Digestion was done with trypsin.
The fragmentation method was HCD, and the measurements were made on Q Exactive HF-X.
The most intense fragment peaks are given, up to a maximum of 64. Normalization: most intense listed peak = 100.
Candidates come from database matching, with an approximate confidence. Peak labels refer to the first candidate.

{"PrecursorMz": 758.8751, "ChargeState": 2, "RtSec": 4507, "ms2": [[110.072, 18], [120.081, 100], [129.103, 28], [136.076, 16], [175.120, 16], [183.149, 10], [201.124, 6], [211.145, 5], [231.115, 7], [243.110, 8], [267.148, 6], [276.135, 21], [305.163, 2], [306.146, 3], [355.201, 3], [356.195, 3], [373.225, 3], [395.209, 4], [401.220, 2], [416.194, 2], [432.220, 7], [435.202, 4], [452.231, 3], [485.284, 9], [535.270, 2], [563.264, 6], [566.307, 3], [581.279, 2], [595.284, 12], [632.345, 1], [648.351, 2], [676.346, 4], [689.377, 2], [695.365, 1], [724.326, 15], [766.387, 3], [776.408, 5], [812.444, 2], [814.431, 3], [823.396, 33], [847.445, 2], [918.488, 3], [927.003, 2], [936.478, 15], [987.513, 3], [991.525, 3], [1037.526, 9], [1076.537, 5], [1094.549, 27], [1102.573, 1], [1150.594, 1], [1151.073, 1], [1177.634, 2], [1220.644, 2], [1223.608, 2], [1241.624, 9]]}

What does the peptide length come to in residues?
It has 14 residues.

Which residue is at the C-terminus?
Arginine (R).

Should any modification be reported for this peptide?
No.

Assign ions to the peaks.
y1+ +R = 175.120; y4+ +GAE = 432.220; y5+ +Y = 595.284; y6+ +E = 724.326; y7+ +V = 823.396; y8+ +I = 936.478; y9+ +T = 1037.526; y10+ +G = 1094.549; y11+ +F = 1241.624; b3+ +AGF = 276.135; y10-H2O+ = 1076.537; y11-H2O+ = 1223.608; b6-H2O+ = 563.264; b7-H2O+ = 676.346; internal FGT = 306.146; F immonium = 120.081; Y immonium = 136.076

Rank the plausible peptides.
#1 AGFFGTIVEYGAER | 0.99

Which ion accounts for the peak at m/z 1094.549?
The peak at m/z 1094.549 belongs to y10+, i.e. the last 10 residues (GTIVEYGAER), charge 1+.